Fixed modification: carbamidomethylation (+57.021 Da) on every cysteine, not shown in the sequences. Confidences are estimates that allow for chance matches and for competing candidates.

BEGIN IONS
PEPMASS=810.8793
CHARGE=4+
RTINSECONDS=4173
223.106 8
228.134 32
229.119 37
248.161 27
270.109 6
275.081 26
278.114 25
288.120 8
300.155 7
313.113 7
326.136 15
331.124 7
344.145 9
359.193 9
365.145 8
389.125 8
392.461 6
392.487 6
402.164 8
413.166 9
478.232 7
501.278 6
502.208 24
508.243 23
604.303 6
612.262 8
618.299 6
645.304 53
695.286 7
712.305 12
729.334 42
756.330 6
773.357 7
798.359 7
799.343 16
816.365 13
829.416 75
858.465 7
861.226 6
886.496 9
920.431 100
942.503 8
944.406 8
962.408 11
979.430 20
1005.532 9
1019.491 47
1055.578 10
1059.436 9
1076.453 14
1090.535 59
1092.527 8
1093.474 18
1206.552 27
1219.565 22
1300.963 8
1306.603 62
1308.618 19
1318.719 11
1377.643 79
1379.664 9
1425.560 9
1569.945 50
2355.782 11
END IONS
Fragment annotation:
| m/z | ion |
|---|---|
| 248.16 | y2 |
| 508.24 | y4 |
| 645.30 | y5 |
| 773.36 | y6 |
| 920.43 | y7 |
| 1019.49 | y8 |
| 1090.54 | y9 |
| 1219.57 | y10 |
| 1306.60 | y11 |
| 1377.64 | y12 |
| 228.13 | b2 |
| 502.21 | b4 |
| 729.33 | b6 |
| 816.37 | b7 |
| 979.43 | b8 |
| 1093.47 | b9 |
| 1206.55 | b10 |
| 359.19 | y3-H2O |
| 756.33 | y6-NH3 |
| 712.31 | b6-NH3 |
| 798.36 | b7-H2O |
| 799.34 | b7-NH3 |
| 962.41 | b8-NH3 |
| 1076.45 | b9-NH3 |
| 229.12 | int. VE |
| 270.11 | int. ASE-H2O |
| 275.08 | int. NC |
| 278.11 | int. YN |
| 288.12 | int. ASE |
| 300.16 | int. EAV |
| 313.11 | int. DSQ-H2O |
| 326.14 | int. EVD-H2O |
| 331.12 | int. DSQ |
| 344.15 | int. EVD |
| 365.15 | int. SYN |
| 389.13 | int. NCN |
| 402.16 | int. DSQA |
| 478.23 | int. NLSY |
Interpretation: NINCNLSYNLVEVDSQASEAVFQHMETK
Certainty: 99%
Molecular formula: C137H214N38O49S2 | Calculated mass: 3239.4863 Da | Share of listed intensity explained: 73% | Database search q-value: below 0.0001 | Measured neutral mass: 3239.488 Da | Order not shown by the fragments: N1-I2, N3-C4, N5-L6, V11-Q16, M25-E26, T27-K28

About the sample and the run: The sample was taken from Schistosoma mansoni. Conditions of this sample: material: esophageal fragment; time: adult, 45 days after mouse infection. Proteins were subjected to digestion with trypsin.